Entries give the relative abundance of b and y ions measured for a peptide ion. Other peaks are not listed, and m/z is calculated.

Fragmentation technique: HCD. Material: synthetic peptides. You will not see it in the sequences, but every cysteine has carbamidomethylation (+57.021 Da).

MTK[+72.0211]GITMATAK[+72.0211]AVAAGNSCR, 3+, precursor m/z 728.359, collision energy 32
mz=175.119 int=100 = y1, mz=233.095 int=14 = b2, mz=302.162 int=9 = b5^2, mz=332.645 int=21 = y6^2, mz=335.150 int=5 = y2, mz=417.698 int=2 = y8^2, mz=418.206 int=10 = b7^2, mz=433.212 int=7 = b3, mz=453.725 int=21 = b8^2, mz=490.233 int=13 = b4
mz=504.249 int=16 = b9^2, mz=539.767 int=7 = b10^2, mz=593.246 int=36 = y5, mz=603.317 int=16 = b5, mz=639.825 int=37 = b11^2, mz=674.836 int=19 = y13^2, mz=675.344 int=13 = b12^2, mz=704.365 int=34 = b6, mz=824.426 int=8 = b16^2, mz=834.389 int=5 = y8
mz=835.405 int=91 = b7, mz=881.447 int=3 = b17^2, mz=906.442 int=83 = b8, mz=1007.490 int=41 = b9, mz=1078.527 int=68 = b10, mz=1278.643 int=18 = b11

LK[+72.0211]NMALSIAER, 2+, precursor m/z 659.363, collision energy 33
mz=175.119 int=15 = y1, mz=304.162 int=2 = y2, mz=314.207 int=24 = b2, mz=315.668 int=1 = b5^2, mz=375.199 int=5 = y3, mz=428.250 int=17 = b3, mz=488.283 int=4 = y4, mz=559.291 int=3 = b4, mz=575.315 int=19 = y5, mz=602.821 int=1 = y10^2
mz=630.328 int=2 = b5, mz=688.399 int=23 = y6, mz=743.412 int=1 = b6, mz=759.436 int=34 = y7, mz=890.476 int=25 = y8, mz=1004.519 int=100 = y9, mz=1204.635 int=4 = y10

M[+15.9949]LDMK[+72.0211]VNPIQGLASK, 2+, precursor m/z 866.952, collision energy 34
mz=147.113 int=47 = y1, mz=234.145 int=22 = y2, mz=261.127 int=55 = b2, mz=305.182 int=45 = y3, mz=376.154 int=89 = b3, mz=418.266 int=9 = y4, mz=475.287 int=54 = y5, mz=507.194 int=22 = b4, mz=603.346 int=30 = y6, mz=707.310 int=19 = b5
mz=806.379 int=18 = b6, mz=813.483 int=100 = y8, mz=927.526 int=88 = y9, mz=1026.594 int=79 = y10, mz=1226.710 int=34 = y11, mz=1357.751 int=22 = y12, mz=1472.778 int=23 = y13

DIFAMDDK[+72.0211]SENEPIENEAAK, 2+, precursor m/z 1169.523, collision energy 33
mz=147.113 int=13 = y1, mz=218.150 int=13 = y2, mz=229.118 int=66 = b2, mz=289.187 int=14 = y3, mz=376.187 int=80 = b3, mz=418.230 int=13 = y4, mz=447.224 int=44 = b4, mz=532.273 int=44 = y5, mz=661.315 int=42 = y6, mz=871.452 int=100 = y8
mz=1000.495 int=18 = y9, mz=1114.537 int=21 = y10, mz=1243.580 int=14 = y11, mz=1330.612 int=23 = y12, mz=1760.782 int=11 = y15

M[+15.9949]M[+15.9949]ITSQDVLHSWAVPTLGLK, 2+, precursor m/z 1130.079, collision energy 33
mz=147.113 int=10 = y1, mz=260.197 int=4 = y2, mz=295.078 int=22 = b2, mz=317.218 int=21 = y3, mz=408.162 int=13 = b3, mz=430.302 int=17 = y4, mz=509.210 int=5 = b4, mz=531.350 int=4 = y5, mz=596.242 int=1 = b5, mz=604.843 int=2 = y11^2
mz=628.403 int=100 = y6, mz=710.919 int=1 = y13^2, mz=724.300 int=2 = b6, mz=727.471 int=13 = y7, mz=766.847 int=3 = b13^2, mz=798.508 int=9 = y8, mz=832.462 int=1 = y15^2, mz=839.327 int=4 = b7, mz=875.978 int=2 = y16^2, mz=926.502 int=2 = y17^2
mz=938.396 int=1 = b8, mz=983.044 int=2 = y18^2, mz=984.588 int=9 = y9, mz=1051.480 int=1 = b9, mz=1071.620 int=17 = y10, mz=1188.539 int=3 = b10, mz=1208.679 int=18 = y11, mz=1275.571 int=2 = b11, mz=1321.763 int=11 = y12, mz=1420.831 int=5 = y13
mz=1461.650 int=1 = b12, mz=1532.687 int=3 = b13, mz=1535.858 int=5 = y14, mz=1631.756 int=4 = b14, mz=1663.917 int=2 = y15, mz=1750.949 int=4 = y16, mz=1851.996 int=4 = y17

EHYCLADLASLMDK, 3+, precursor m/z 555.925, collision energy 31
mz=147.113 int=20 = y1, mz=262.140 int=46 = y2, mz=267.109 int=28 = b2, mz=295.605 int=1 = b4^2, mz=297.152 int=1 = y5^2, mz=332.670 int=1 = y6^2, mz=352.147 int=11 = b5^2, mz=387.666 int=8 = b6^2, mz=389.212 int=1 = y7^2, mz=393.180 int=37 = y3
mz=430.172 int=24 = b3, mz=445.179 int=2 = b7^2, mz=506.264 int=21 = y4, mz=538.786 int=2 = y10^2, mz=590.203 int=60 = b4, mz=593.296 int=78 = y5, mz=664.333 int=100 = y6, mz=700.333 int=3 = y12^2, mz=703.287 int=38 = b5, mz=774.324 int=16 = b6
mz=777.417 int=23 = y7, mz=889.351 int=49 = b7, mz=892.444 int=22 = y8, mz=963.482 int=3 = y9, mz=1002.435 int=8 = b8, mz=1073.472 int=2 = b9

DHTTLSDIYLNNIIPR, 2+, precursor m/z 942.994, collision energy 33
mz=175.119 int=9 = y1, mz=253.093 int=100 = b2, mz=272.172 int=22 = y2, mz=354.141 int=25 = b3, mz=385.256 int=7 = y3, mz=442.211 int=1 = b8^2, mz=455.188 int=10 = b4, mz=498.340 int=3 = y4, mz=568.273 int=4 = b5, mz=612.383 int=4 = y5
mz=637.307 int=3 = b11^2, mz=655.305 int=4 = b6, mz=726.426 int=10 = y6, mz=770.332 int=11 = b7, mz=839.510 int=12 = y7, mz=883.416 int=6 = b8, mz=885.481 int=1 = y15^2, mz=1002.573 int=25 = y8, mz=1046.479 int=3 = b9, mz=1115.657 int=24 = y9
mz=1159.563 int=1 = b10, mz=1230.684 int=18 = y10, mz=1273.606 int=1 = b11, mz=1317.716 int=51 = y11, mz=1387.649 int=1 = b12, mz=1430.800 int=22 = y12, mz=1500.733 int=1 = b13, mz=1531.848 int=28 = y13, mz=1632.896 int=23 = y14

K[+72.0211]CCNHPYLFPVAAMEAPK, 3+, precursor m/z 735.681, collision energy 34
mz=147.113 int=22 = y1, mz=244.166 int=70 = y2, mz=315.203 int=19 = y3, mz=444.245 int=9 = y4, mz=457.244 int=22 = y9^2, mz=575.286 int=17 = y5, mz=646.323 int=25 = y6, mz=717.360 int=66 = y7, mz=816.428 int=20 = y8, mz=913.481 int=100 = y9
mz=1060.550 int=18 = y10, mz=1173.634 int=12 = y11, mz=1433.750 int=10 = y13

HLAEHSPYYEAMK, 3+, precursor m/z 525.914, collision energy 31
mz=147.113 int=75 = y1, mz=251.150 int=41 = b2, mz=278.153 int=19 = y2, mz=294.648 int=95 = b5^2, mz=321.152 int=1 = y5^2, mz=322.187 int=4 = b3, mz=338.164 int=68 = b6^2, mz=349.190 int=17 = y3, mz=402.683 int=9 = y6^2, mz=451.210 int=100 = y7^2
mz=468.222 int=33 = b8^2, mz=478.233 int=13 = y4, mz=494.726 int=5 = y8^2, mz=549.754 int=9 = b9^2, mz=563.255 int=5 = y9^2, mz=588.289 int=21 = b5, mz=614.275 int=19 = b10^2, mz=627.777 int=5 = y10^2, mz=641.296 int=44 = y5, mz=649.794 int=7 = b11^2
mz=663.295 int=6 = y11^2, mz=675.321 int=13 = b6, mz=715.314 int=3 = b12^2, mz=719.837 int=12 = y12^2, mz=772.374 int=6 = b7, mz=804.360 int=31 = y6, mz=901.412 int=62 = y7, mz=935.437 int=3 = b8, mz=988.444 int=6 = y8, mz=1125.503 int=1 = y9
mz=1298.580 int=1 = b11

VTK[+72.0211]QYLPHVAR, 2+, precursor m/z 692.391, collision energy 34
mz=175.119 int=15 = y1, mz=201.123 int=5 = b2, mz=246.156 int=12 = y2, mz=290.172 int=1 = y5^2, mz=345.224 int=6 = y3, mz=401.239 int=4 = b3, mz=482.283 int=5 = y4, mz=492.275 int=1 = y8^2, mz=529.298 int=5 = b4, mz=579.336 int=100 = y5
mz=592.333 int=9 = y9^2, mz=605.335 int=2 = b10^2, mz=642.857 int=5 = y10^2, mz=692.361 int=25 = b5, mz=692.420 int=34 = y6, mz=805.445 int=1 = b6, mz=855.484 int=64 = y7, mz=983.542 int=61 = y8, mz=1039.557 int=2 = b8, mz=1138.625 int=1 = b9
mz=1183.658 int=21 = y9, mz=1209.663 int=1 = b10, mz=1284.706 int=3 = y10

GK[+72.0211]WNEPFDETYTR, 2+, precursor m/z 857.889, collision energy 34
mz=175.119 int=10 = y1, mz=258.145 int=38 = b2, mz=276.167 int=5 = y2, mz=439.230 int=6 = y3, mz=444.224 int=7 = b3, mz=514.738 int=2 = y8^2, mz=540.278 int=9 = y4, mz=558.267 int=2 = b4, mz=669.320 int=22 = y5, mz=687.310 int=7 = b5
mz=729.320 int=1 = y11^2, mz=784.347 int=7 = y6, mz=784.362 int=7 = b6, mz=931.416 int=6 = y7, mz=931.431 int=6 = b7, mz=1028.468 int=100 = y8, mz=1157.511 int=17 = y9, mz=1271.554 int=30 = y10, mz=1439.611 int=1 = b11, mz=1457.633 int=22 = y11

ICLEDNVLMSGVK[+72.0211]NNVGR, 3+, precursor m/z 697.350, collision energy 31
mz=166.108 int=1 = y3^2, mz=175.119 int=35 = y1, mz=232.140 int=46 = y2, mz=331.209 int=16 = y3, mz=380.209 int=23 = y6^2, mz=429.743 int=16 = y7^2, mz=445.252 int=24 = y4, mz=458.254 int=20 = y8^2, mz=501.770 int=13 = y9^2, mz=559.295 int=77 = y5
mz=567.290 int=4 = y10^2, mz=623.832 int=2 = y11^2, mz=759.411 int=91 = y6, mz=787.901 int=1 = y14^2, mz=858.479 int=24 = y7, mz=915.501 int=60 = y8, mz=929.956 int=2 = b16^2, mz=988.980 int=3 = y17^2, mz=1002.533 int=100 = y9, mz=1133.573 int=59 = y10
mz=1232.565 int=1 = b11, mz=1246.657 int=13 = y11, mz=1574.796 int=1 = y14

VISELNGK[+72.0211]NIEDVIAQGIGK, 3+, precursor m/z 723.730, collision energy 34
mz=147.113 int=11 = y1, mz=204.134 int=48 = y2, mz=213.160 int=48 = b2, mz=287.171 int=2 = y6^2, mz=300.192 int=8 = b3, mz=317.218 int=9 = y3, mz=374.240 int=58 = y4, mz=429.234 int=25 = b4, mz=502.298 int=29 = y5, mz=542.318 int=7 = b5
mz=570.817 int=3 = b10^2, mz=573.336 int=100 = y6, mz=656.361 int=10 = b6, mz=686.420 int=86 = y7, mz=713.383 int=7 = b7, mz=785.488 int=23 = y8, mz=900.515 int=61 = y9, mz=913.499 int=13 = b8, mz=1027.542 int=16 = b9, mz=1029.557 int=66 = y10
mz=1140.626 int=8 = b10, mz=1142.642 int=11 = y11, mz=1256.684 int=12 = y12, mz=1384.695 int=7 = b12, mz=1513.822 int=4 = y14

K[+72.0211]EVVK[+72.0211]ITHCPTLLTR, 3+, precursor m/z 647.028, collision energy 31
mz=175.119 int=23 = y1, mz=330.166 int=100 = b2, mz=364.713 int=5 = b5^2, mz=389.251 int=17 = y3, mz=429.234 int=67 = b3, mz=430.737 int=14 = y7^2, mz=528.303 int=19 = b4, mz=540.308 int=12 = b8^2, mz=603.382 int=2 = y5, mz=700.435 int=81 = y6
mz=1239.640 int=4 = b9